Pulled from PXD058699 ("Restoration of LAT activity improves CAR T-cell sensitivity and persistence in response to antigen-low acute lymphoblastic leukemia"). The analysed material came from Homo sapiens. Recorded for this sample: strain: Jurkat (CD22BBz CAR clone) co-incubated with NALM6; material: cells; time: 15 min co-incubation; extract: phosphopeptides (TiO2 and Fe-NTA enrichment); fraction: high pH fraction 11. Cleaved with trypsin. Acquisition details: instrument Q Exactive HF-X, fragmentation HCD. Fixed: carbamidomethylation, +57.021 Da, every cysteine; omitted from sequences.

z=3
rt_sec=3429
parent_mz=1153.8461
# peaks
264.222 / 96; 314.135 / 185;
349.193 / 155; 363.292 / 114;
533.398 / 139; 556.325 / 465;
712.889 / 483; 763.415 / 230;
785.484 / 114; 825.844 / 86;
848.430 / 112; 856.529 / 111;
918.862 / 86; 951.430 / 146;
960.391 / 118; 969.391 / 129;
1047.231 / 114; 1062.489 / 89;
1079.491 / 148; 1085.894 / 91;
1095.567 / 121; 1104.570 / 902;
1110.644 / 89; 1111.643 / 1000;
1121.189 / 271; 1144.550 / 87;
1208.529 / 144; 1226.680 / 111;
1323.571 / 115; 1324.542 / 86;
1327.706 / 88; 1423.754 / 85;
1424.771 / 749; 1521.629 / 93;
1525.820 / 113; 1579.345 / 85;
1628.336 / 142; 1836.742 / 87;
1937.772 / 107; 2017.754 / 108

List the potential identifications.
GER[Label:13C(6)]PTM[Oxidation]QEQEDS[Phospho]EEGETPTDPSAAHDGIVIK[Label:2H(4)] (confidence 0.99)

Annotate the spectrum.
264.222 [y2]; 363.292 [y3]; 533.398 [y5]; 785.484 [y7]; 856.529 [y8]; 1111.643 [y11]; 556.325 [y11++]; 1226.680 [y12]; 1424.771 [y14]; 712.889 [y14++]; 1525.820 [y15]; 763.415 [y15++]; 349.193 [b3]; 951.430 [b8]; 1079.491 [b9]; 1208.529 [b10]; 1323.571 [b11]; 1521.629 [b13-H3PO4]; 825.844 [b14-H3PO4++]; 1836.742 [b16-H3PO4]; 918.862 [b16-H3PO4++]; 1937.772 [b17-H3PO4]; 2017.754 [b17-H2O]; 969.391 [b17-H3PO4++]; 1121.189 [precursor-H3PO4+++]; 314.135 [PTD internal]

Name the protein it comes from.
Zinc finger protein 777 (ZNF777, Q9ULD5), residues 340 to 370.

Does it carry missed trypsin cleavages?
None were missed.